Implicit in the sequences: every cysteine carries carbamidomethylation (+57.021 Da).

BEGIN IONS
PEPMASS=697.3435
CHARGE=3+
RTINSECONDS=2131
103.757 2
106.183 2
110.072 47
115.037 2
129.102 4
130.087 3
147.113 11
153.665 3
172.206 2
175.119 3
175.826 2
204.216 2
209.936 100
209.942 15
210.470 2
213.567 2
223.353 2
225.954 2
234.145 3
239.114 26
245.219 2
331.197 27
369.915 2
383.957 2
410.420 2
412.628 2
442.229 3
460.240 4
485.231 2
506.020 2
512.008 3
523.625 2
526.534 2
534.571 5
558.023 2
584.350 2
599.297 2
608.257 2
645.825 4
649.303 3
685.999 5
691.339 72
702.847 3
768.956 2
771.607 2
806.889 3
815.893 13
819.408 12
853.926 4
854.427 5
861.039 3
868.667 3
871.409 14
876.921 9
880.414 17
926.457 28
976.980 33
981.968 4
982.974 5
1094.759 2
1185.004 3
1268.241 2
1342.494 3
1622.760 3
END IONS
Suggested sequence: HTVDVQLPREDNPEEPSK
Probability correct: 99%
Calculated mass: 2089.0076 Da | Bonds covered: 11 of 17 | Precursor neutral mass: 2089.009 Da
Assigned peaks: 691.34 is p-H2O^3, 110.07 is imm. H, 976.98 is y17^2, 926.46 is y16^2, 331.20 is y3, 239.11 is b2, 880.41 is b15^2, 871.41 is b15-H2O^2, 815.89 is b14^2, 819.41 is y14^2, 147.11 is y1, 876.92 is y15^2, 460.24 is y4, 129.10 is y1-H2O, 645.83 is b11^2, 234.15 is y2, 806.89 is b14-H2O^2, 649.30 is y11^2, 130.09 is y1-NH3, 442.23 is y4-H2O, 702.85 is b12^2

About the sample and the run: Sample from Homo sapiens. Sample details: strain: U2OS; material: cells; extract: SUMO-modified peptides enriched; method: Q Exactive HF, fractionated; fraction: fraction 1. Fragmentation: HCD.